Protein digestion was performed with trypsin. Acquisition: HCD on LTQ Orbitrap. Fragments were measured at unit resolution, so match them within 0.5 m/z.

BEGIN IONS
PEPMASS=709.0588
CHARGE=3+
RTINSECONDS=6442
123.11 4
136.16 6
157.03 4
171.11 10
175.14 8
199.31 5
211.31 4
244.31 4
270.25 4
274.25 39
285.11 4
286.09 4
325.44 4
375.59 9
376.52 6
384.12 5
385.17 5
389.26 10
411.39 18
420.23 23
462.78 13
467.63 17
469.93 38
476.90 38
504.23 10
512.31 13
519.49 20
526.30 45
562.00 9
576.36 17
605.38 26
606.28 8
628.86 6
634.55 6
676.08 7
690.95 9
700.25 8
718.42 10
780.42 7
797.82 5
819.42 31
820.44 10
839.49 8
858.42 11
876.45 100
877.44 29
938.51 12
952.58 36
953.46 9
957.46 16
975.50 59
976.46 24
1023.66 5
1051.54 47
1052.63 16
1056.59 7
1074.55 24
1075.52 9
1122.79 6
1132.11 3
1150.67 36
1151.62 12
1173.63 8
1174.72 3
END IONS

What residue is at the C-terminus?
R, that is, arginine.

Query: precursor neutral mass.
In daltons, 2124.155, from (m/z − 1.00728) × 3.

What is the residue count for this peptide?
The peptide has 20 residues.

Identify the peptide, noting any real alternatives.
LPGRENLTAVVVGTITDDVR (almost certain)

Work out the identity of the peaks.
876.45: y8; 975.50: y9; 1051.54: b10; 526.30: b10²⁺; 274.25: y2; 476.90: b9²⁺; 952.58: b9; 1150.67: b11; 819.42: y7; 877.44: y8 iso1; 605.38: y5; 976.46: y9 iso1; 1074.55: y10; 957.46: y9-H2O; 1052.63: b10 iso1; 1151.62: b11 iso1; 858.42: y8-H2O; 504.23: y4; 389.26: y3; 718.42: y6; 820.44: y7 iso1; 953.46: b9 iso1; 1075.52: y10 iso1; 606.28: y5 iso1; 1173.63: y11; 175.14: y1; 780.42: b7; 1056.59: y10-H2O; 211.31: b2; 157.03: y1-H2O; 1174.72: y11 iso1

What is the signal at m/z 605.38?
The ion y5 gives the peak at m/z 605.38; it corresponds to the last 5 residues (TDDVR), charge 1+.

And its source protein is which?
Ribosomal protein L18 (rpl18, Q6DGL0), residues 72 to 91.

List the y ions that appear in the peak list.
y1, y2, y3, y4, y5, y6, y7, y8, y9, y10 and y11.